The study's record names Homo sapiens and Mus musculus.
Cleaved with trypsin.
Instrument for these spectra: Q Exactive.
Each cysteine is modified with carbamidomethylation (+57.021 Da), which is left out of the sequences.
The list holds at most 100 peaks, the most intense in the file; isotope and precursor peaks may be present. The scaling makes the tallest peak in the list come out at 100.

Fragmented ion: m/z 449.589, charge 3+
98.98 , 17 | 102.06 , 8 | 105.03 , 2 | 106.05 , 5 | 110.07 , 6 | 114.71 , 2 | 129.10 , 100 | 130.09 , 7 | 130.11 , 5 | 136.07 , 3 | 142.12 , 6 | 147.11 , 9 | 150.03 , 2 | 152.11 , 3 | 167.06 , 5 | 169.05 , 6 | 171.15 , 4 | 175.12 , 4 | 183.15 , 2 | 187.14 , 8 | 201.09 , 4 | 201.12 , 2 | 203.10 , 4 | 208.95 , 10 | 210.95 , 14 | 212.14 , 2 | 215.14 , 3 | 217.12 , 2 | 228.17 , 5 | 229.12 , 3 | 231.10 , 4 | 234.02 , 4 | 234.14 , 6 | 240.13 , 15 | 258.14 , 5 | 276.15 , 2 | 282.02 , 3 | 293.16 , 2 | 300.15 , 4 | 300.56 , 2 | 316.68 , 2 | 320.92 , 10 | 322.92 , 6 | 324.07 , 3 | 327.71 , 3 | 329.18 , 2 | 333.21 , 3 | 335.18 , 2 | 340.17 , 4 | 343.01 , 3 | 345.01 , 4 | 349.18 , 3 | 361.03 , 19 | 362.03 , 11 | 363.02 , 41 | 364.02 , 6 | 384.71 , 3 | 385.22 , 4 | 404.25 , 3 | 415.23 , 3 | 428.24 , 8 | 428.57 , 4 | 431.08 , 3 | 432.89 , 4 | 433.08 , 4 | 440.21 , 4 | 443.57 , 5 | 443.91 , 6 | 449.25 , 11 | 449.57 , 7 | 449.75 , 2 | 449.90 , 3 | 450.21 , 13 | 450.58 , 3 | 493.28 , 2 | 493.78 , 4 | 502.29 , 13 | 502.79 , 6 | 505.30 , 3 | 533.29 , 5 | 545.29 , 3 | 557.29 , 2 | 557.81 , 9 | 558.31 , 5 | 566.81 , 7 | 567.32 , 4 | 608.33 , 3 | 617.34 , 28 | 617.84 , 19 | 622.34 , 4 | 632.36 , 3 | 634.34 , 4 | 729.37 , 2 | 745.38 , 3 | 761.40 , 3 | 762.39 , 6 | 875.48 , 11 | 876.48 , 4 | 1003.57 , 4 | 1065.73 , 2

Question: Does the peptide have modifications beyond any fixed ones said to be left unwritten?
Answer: No reportable modification.

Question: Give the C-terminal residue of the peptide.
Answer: K, lysine.

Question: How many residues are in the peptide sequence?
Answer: 11 residues.

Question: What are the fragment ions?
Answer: 129.10 = y1-H2O, 617.34 = y10++, 617.84 = y10++ iso1, 502.29 = y8++, 875.48 = y7, 557.81 = y9-H2O++, 147.11 = y1, 187.14 = a2, 102.06 = E immonium, 566.81 = y9++, 130.09 = y1-NH3, 443.91 = parent-NH3+++, 762.39 = y6, 502.79 = y8++ iso1, 130.11 = y1-H2O iso1, 558.31 = y9-H2O++ iso1, 258.14 = y2-H2O, 493.78 = y8-NH3++, 1003.57 = y8, 567.32 = y9++ iso1, 634.34 = y5, 608.33 = y10-H2O++, 505.30 = y4, 215.14 = b2, 745.38 = y6-NH3, 404.25 = y3, 276.15 = y2, 493.28 = y8-H2O++

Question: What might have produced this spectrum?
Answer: LTEKLQETKEK
Probability correct: 99%
Next best: none
Likely co-fragmented peptide: EKAEKEVAEVKS [z=3] - 106.05 = y1, 234.14 = y2, 329.18 = b3, 333.21 = y3, 533.29 = y5, 632.36 = y6, 761.40 = y7